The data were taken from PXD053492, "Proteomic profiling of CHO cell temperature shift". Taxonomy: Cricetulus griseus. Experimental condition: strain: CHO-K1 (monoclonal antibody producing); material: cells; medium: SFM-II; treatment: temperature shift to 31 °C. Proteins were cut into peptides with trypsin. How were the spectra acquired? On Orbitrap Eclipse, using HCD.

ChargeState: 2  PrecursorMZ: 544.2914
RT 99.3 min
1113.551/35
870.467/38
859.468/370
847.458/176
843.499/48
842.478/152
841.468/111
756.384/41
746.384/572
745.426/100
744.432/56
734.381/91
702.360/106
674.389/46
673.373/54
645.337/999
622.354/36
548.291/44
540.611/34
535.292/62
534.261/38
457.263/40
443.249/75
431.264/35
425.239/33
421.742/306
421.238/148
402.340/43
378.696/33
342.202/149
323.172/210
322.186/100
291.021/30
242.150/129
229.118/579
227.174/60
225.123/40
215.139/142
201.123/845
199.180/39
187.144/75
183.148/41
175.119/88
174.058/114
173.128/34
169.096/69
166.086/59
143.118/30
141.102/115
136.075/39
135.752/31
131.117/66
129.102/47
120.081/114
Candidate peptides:
1) DLLTPLMER | 99%
PTMs: none | Elemental formula: C47H82N12O15S | Calculated monoisotopic mass: 1086.5743 Da | Matched intensity: 60% | Stretches of unproven order: D1-L2, P5-E8
Ions assigned: 175.119 -> y1, 187.144 -> LT-CO internal, 199.180 -> LL-CO internal, 201.123 -> a2, 215.139 -> LT internal, 227.174 -> LL internal, 229.118 -> b2, 323.172 -> y5^2+, 342.202 -> b3, 425.239 -> b4-H2O, 443.249 -> b4, 535.292 -> precursor-H2O^2+, 645.337 -> y5, 746.384 -> y6, 859.468 -> y7